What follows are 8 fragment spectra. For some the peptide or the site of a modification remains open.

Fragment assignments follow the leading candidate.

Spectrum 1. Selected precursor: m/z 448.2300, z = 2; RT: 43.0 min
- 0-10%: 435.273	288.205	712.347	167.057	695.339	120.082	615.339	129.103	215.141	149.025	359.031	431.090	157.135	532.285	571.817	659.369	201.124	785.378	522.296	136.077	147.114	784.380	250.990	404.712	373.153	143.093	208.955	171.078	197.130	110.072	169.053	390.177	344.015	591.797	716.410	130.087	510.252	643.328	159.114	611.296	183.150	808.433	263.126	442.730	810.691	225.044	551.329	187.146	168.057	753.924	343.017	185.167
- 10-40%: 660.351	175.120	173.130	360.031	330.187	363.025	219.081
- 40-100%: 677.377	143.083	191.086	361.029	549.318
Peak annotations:
175.120: y1
288.205: y2
435.273: y3
549.318: y4
677.377: y5
404.712: y6^2
219.081: b2
532.285: y4-NH3
660.351: y5-NH3
191.086: a2
390.177: int(QNF)
120.082: immonium F
Assignment: SMQNFLR 99%

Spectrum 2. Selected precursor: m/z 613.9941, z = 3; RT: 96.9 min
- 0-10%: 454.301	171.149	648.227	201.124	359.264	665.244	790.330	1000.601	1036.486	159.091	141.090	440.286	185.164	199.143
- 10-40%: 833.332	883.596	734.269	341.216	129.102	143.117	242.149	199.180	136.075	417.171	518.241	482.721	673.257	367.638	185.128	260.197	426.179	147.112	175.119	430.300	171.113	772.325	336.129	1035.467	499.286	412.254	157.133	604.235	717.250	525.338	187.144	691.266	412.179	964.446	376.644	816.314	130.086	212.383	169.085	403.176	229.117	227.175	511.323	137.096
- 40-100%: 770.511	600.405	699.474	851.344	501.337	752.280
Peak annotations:
147.112: y1
260.197: y2
359.264: y3
430.300: y4
501.337: y5
600.405: y6
699.474: y7
770.511: y8
883.596: y9
129.102: y1-H2O
130.086: y1-NH3
242.149: int(VAA)
341.216: int(AVVA)
Assignment: [Acetyl]-M[Oxidation]DHEAESVLAVVAAVLK 90%

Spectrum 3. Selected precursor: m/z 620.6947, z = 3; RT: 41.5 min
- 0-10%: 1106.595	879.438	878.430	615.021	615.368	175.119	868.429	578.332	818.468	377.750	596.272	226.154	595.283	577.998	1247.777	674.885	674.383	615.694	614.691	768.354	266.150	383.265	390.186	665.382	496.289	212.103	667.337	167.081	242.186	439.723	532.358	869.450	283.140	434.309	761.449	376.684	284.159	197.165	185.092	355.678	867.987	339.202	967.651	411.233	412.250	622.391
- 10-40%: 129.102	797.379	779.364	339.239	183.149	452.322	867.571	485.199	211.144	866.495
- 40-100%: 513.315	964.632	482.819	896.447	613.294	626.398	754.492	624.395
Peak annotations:
175.119: y1
513.315: y4
626.398: y5
754.492: y6
377.750: y6^2
867.571: y7
964.632: y8
482.819: y8^2
532.358: y9^2
1247.777: y11
624.395: y11^2
866.495: y16^2
577.998: y16^3
226.154: b2
411.233: b4
613.294: b6
355.678: b7^2
797.379: b8
896.447: b9
1106.595: b11
674.383: b13^2
496.289: y4-NH3
595.283: b6-H2O
596.272: b6-NH3
779.364: b8-H2O
390.186: b8-H2O^2
878.430: b9-H2O
439.723: b9-H2O^2
665.382: b13-H2O^2
614.691: precursor-H2O^3
615.021: precursor-NH3^3
167.081: int(PS-H2O)
183.149: int(PL-CO)
185.092: int(PS)
211.144: int(PL)
212.103: int(PN)
242.186: int(LK)
266.150: int(PSV-H2O)
283.140: int(PNA)
284.159: int(PSV)
339.202: int(PLQ)
339.239: int(PLK)
452.322: int(PLKI)
485.199: int(PNASD)
622.391: int(PSVPLK)
578.332: y16^3 iso1
674.885: b13^2 iso1
879.438: b9-H2O iso1
Assignment: KPNASDPSVPLKIPLQR 99%

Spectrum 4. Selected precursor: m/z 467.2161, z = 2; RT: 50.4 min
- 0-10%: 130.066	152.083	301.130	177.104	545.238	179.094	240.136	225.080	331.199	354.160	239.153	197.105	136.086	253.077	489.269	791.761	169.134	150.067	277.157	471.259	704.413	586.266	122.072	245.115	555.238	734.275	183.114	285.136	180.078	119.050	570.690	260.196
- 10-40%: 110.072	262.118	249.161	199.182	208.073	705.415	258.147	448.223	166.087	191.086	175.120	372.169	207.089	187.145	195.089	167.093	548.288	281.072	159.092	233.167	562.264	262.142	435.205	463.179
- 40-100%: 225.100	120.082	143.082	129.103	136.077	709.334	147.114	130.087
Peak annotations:
147.114: y1
262.142: y2
448.223: y3
562.264: y4
709.334: y5
225.100: b2
372.169: b3
129.103: y1-H2O
130.087: y1-NH3
245.115: y2-NH3
545.238: y4-NH3
207.089: b2-H2O
354.160: b3-H2O
197.105: a2
262.118: int(FN)
285.136: int(HF)
301.130: int(NW)
110.072: immonium H
120.082: immonium F
159.092: immonium W
Assignment: SHFNWDK 99%

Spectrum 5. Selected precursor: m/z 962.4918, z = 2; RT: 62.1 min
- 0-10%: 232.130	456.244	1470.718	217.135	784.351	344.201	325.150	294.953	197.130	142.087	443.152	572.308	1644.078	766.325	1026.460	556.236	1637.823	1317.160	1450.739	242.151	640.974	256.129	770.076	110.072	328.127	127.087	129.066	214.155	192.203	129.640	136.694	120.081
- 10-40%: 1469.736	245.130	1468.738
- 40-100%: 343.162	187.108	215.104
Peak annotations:
328.127: y3
443.152: y4
556.236: y5
784.351: y7
1468.738: y13
215.104: b2
343.162: b3
456.244: b4
1450.739: y13-H2O
325.150: b3-H2O
187.108: a2
214.155: int(QI-CO)
217.135: int(PF-CO)
242.151: int(QI)
245.130: int(PF)
572.308: int(PFVVE)
110.072: immonium H
120.081: immonium F
1469.736: y13 iso1
Assignment: DVQIPFVVELEVLDGHD 99%

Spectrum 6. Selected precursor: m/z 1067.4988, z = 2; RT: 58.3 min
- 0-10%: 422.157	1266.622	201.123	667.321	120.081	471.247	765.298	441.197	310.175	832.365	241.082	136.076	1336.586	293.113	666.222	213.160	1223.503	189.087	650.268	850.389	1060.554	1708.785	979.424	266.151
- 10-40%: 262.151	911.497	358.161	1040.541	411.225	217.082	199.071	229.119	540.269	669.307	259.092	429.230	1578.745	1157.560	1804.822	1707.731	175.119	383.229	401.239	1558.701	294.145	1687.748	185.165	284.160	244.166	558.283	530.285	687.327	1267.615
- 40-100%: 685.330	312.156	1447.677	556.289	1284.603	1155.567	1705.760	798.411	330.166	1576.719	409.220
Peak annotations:
175.119: y1
262.151: y2
409.220: y3
556.289: y4
685.330: y5
798.411: y6
911.497: y7
1040.541: y8
1155.567: y9
1284.603: y10
1447.677: y11
1576.719: y12
1705.760: y13
1804.822: y14
217.082: b2
330.166: b3
429.230: b4
558.283: b5
687.327: b6
850.389: b7
979.424: b8
1223.503: b10
1336.586: b11
667.321: y5-H2O
1558.701: y12-H2O
1687.748: y13-H2O
199.071: b2-H2O
312.156: b3-H2O
411.225: b4-H2O
540.269: b5-H2O
669.307: b6-H2O
832.365: b7-H2O
189.087: a2
401.239: a4
530.285: a5
185.165: int(IV-CO)
201.123: int(SI)
213.160: int(IV)
229.119: int(VE)
241.082: int(EE-H2O)
259.092: int(EE)
293.113: int(EY)
358.161: int(VEE)
422.157: int(EEY)
471.247: int(IVEE)
120.081: immonium F
136.076: immonium Y
Assignment: ESIVEEYEDELIEFFSR 99%

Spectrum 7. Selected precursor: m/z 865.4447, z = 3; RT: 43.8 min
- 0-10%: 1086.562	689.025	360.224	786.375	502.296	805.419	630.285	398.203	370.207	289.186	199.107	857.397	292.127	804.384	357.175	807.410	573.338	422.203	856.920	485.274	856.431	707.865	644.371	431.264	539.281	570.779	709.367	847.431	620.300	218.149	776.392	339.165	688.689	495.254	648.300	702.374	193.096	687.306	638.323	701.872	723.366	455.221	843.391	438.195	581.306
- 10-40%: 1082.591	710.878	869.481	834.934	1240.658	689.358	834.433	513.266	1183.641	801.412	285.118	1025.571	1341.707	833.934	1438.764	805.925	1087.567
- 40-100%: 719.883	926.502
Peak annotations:
218.149: y2
289.186: y3
360.224: y4
431.264: y5
502.296: y6
573.338: y7
644.371: y8
869.481: y10
926.502: y11
1025.571: y12
1082.591: y13
1183.641: y14
1240.658: y15
1341.707: y16
1438.764: y17
719.883: y17^2
801.412: y18^2
485.274: y6-NH3
710.878: y17-H2O^2
856.431: y20-H2O^2
847.431: b11-H2O
199.107: int(PT)
292.127: int(AGY)
357.175: int(PTGT)
513.266: int(PTGTGV)
Assignment: [Acetyl]-GPGGVAGAAGKAGYPTGTGVGPQAAAAAAAK 75%; GPGGVAGAAGK[Acetyl]AGYPTGTGVGPQAAAAAAAK 25%
The site of the modification is ambiguous.

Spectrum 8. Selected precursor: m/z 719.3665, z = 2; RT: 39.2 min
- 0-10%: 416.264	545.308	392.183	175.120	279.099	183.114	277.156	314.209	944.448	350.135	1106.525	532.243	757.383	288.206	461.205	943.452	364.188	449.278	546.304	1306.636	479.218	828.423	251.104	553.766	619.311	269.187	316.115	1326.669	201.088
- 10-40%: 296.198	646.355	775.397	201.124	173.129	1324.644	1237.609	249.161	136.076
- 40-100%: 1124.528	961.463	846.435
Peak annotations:
175.120: y1
288.206: y2
416.264: y3
545.308: y4
646.355: y5
775.397: y6
846.435: y7
961.463: y8
1124.528: y9
1237.609: y10
619.311: y10^2
1324.644: y11
201.124: b2
314.209: b3
757.383: y6-H2O
828.423: y7-H2O
943.452: y8-H2O
1106.525: y9-H2O
553.766: y9-H2O^2
1306.636: y11-H2O
183.114: b2-H2O
296.198: b3-H2O
173.129: a2
201.088: int(AE)
249.161: int(IY-CO)
251.104: int(YD-CO)
277.156: int(IY)
279.099: int(YD)
316.115: int(DAE)
350.135: int(YDA)
364.188: int(SIY)
392.183: int(IYD)
479.218: int(SIYD)
136.076: immonium Y
Assignment: ISIYDAETEQLR 99%

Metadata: Source species: Homo sapiens. Note that fragmentation was by HCD.